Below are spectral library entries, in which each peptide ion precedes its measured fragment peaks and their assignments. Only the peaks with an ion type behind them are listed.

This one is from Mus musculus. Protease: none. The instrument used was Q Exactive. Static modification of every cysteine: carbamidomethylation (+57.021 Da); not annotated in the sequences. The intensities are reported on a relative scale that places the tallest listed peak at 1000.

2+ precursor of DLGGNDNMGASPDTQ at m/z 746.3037
101.070; 92 (immonium Q) / 130.050; 399 (y1-NH3) / 147.076; 756 (y1) / 157.097; 70 (int. SP-CO) / 185.092; 87 (int. SP) / 201.123; 308 (a2) / 213.087; 330 (int. PD) / 216.097; 55 (int. GAS) / 217.083; 61 (int. DT) / 229.118; 114 (b2) /
230.077; 49 (int. ND) / 231.097; 101 (y2-NH3) / 248.124; 644 (y2) / 256.128; 49 (int. ASP) / 286.140; 84 (b3) / 296.124; 64 (int. PDT-H2O) / 300.120; 101 (int. SPD) / 313.152; 52 (int. GASP) / 314.134; 345 (int. PDT) / 344.121; 91 (int. NDN) /
345.142; 92 (y3-H2O) / 401.169; 130 (int. SPDT) / 442.193; 570 (y4-H2O) / 457.203; 58 (b5) / 460.204; 1000 (y4) / 529.224; 173 (y5-H2O) / 547.235; 444 (y5) / 669.242; 64 (b7-NH3) / 686.267; 63 (b7) / 800.282; 66 (b8-NH3) /
817.309; 92 (b8) / 1015.374; 82 (b11-NH3)
Probability correct: 0.99

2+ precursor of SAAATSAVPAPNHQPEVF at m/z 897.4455
110.069; 60 (immonium H) / 120.078; 53 (immonium F) / 212.102; 55 (b3-H2O) / 226.118; 68 (int. QP) / 227.101; 87 (int. PE) / 230.112; 194 (b3) / 242.112; 54 (int. ATS-H2O) / 244.128; 130 (int. AAT) / 260.123; 46 (int. ATS) / 283.140; 65 (b4-H2O) /
301.149; 96 (b4) / 326.171; 47 (int. PEV) / 349.158; 47 (int. PNH) / 384.183; 162 (b5-H2O) / 402.196; 116 (b5) / 471.216; 138 (b6-H2O) / 477.219; 192 (int. PNHQ) / 489.227; 69 (b6) / 491.249; 50 (y4) / 517.252; 100 (int. PAPNH) /
542.257; 321 (b7-H2O) / 560.266; 149 (b7) / 588.297; 50 (b13++) / 641.323; 212 (b8-H2O) / 645.308; 570 (int. PAPNHQ) / 659.333; 121 (b8) / 756.366; 99 (y6) / 967.460; 271 (y8) / 1038.496; 51 (y9) / 1118.527; 72 (y10-NH3) /
1135.552; 1000 (y10) / 1234.619; 153 (y11) / 1392.684; 103 (y13) / 1493.731; 51 (y14)
Probability correct: 0.99

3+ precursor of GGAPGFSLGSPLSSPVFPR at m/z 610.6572
115.050; 21 (b2) / 120.081; 71 (immonium F) / 155.081; 59 (int. PG) / 157.096; 23 (int. SP-CO) / 169.133; 71 (int. PV-CO) / 173.128; 30 (int. SL-CO) / 175.118; 35 (y1) / 183.149; 122 (int. PL-CO) / 185.091; 25 (int. SP) / 197.128; 57 (int. PV) /
201.123; 33 (int. SL) / 211.143; 67 (int. PL) / 255.144; 72 (y2-NH3) / 272.171; 90 (y2) / 280.165; 65 (int. SPL-H2O) / 298.175; 46 (int. SPL) / 302.149; 52 (int. PGF) / 389.180; 49 (int. PGFS) / 402.212; 39 (y3-NH3) / 419.238; 181 (y3) /
459.233; 37 (a6) / 487.228; 53 (b6) / 502.264; 40 (int. PGFSL) / 518.308; 141 (y4) / 559.285; 29 (int. PGFSLG) / 615.359; 1000 (y5) / 702.391; 290 (y6) / 771.413; 25 (y7-H2O) / 789.422; 566 (y7) / 813.385; 78 (b10-H2O) /
831.395; 58 (b10) / 902.505; 92 (y8) / 981.548; 86 (y9-H2O) / 999.558; 270 (y9) / 1086.590; 19 (y10) / 1125.602; 25 (y11-H2O) / 1143.611; 57 (y11) / 1644.864; 36 (y16)
Probability correct: 0.99

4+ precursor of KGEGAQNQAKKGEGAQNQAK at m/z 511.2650
102.056; 122 (immonium E) / 129.103; 1000 (y1-H2O) / 147.113; 196 (y1) / 169.097; 109 (b2-NH3) / 218.150; 82 (y2) / 257.125; 126 (int. GAQ) / 443.226; 282 (b5) / 460.253; 319 (y4) / 571.285; 278 (b6) / 588.310; 156 (y5) /
638.653; 84 (y19+++) / 659.348; 104 (y6) / 716.374; 118 (y7) / 902.431; 166 (y9) / 1030.519; 229 (y10) / 1229.669; 297 (y12) / 1340.687; 113 (y13-NH3) / 1437.699; 82 (b15-NH3) / 1454.726; 149 (b15) / 1471.765; 224 (y14) /
1599.799; 87 (y15) / 1696.827; 131 (b17) / 1727.878; 203 (y17) / 1913.942; 308 (y19)
Probability correct: 0.99

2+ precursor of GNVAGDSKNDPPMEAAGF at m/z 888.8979
120.081; 219 (immonium F) / 143.081; 85 (int. AA) / 166.086; 295 (y1) / 171.112; 87 (int. VA) / 172.071; 901 (b2) / 185.091; 94 (int. DP-CO) / 213.086; 120 (int. DP) / 223.107; 481 (y2) / 271.139; 747 (b3) / 294.144; 134 (y3) /
314.180; 97 (a4) / 325.150; 134 (b4-NH3) / 342.176; 199 (b4) / 399.194; 154 (b5) / 429.177; 110 (int. PMEA) / 445.204; 142 (int. DSKN) / 455.193; 382 (int. PPME) / 526.232; 339 (int. PPMEA) / 597.268; 156 (int. PPMEAA) / 698.291; 87 (b14-NH3++) /
722.311; 100 (y7) / 819.368; 1000 (y8) / 941.393; 85 (b10-NH3) / 958.419; 824 (b10) / 1152.523; 152 (b12) / 1412.605; 368 (b14) / 1466.620; 134 (b15-NH3) / 1483.637; 704 (b15) / 1537.651; 140 (b16-NH3) / 1554.677; 320 (b16) /
1611.693; 122 (b17)
Probability correct: 0.99